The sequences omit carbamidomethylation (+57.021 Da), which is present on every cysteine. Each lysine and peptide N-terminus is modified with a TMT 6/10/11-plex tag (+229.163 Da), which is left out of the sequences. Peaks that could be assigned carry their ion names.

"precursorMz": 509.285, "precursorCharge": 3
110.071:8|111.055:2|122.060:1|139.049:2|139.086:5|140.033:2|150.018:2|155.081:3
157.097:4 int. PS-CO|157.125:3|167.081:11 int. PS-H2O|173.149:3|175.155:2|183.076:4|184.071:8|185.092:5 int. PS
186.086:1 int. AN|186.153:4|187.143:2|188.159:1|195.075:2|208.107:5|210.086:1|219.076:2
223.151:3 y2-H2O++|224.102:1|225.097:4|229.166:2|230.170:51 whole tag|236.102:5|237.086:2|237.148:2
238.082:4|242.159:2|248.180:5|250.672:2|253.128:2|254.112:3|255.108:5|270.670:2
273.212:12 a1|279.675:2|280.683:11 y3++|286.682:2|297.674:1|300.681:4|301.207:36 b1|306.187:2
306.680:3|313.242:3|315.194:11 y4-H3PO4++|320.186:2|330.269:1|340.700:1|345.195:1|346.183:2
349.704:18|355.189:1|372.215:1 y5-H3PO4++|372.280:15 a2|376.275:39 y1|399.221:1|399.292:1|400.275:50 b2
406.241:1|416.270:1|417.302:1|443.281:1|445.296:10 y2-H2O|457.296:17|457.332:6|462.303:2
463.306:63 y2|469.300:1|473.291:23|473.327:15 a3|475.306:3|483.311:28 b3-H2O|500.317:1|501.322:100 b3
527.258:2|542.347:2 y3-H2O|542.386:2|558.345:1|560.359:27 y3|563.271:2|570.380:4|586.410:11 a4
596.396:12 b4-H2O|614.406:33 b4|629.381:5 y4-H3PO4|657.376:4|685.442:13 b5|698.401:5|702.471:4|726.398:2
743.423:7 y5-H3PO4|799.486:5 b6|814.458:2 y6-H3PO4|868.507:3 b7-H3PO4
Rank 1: AVTIANS[+79.9663]PSK (prob. 99%)
Modified residues: phosphorylation on S7
Monoisotopic mass: 1524.8319 Da
Explained intensity: 72%
Backbone bonds with an ion: 9 of 9
Source protein: Serum response factor-binding protein 1 (SRFBP1, Q8NEF9)
Location: 197-206
Taxon: Homo sapiens
Order taken from the database: none

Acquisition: Sample: Homo sapiens. Proteolysis was carried out with trypsin. Mass spectrometer used: Q Exactive.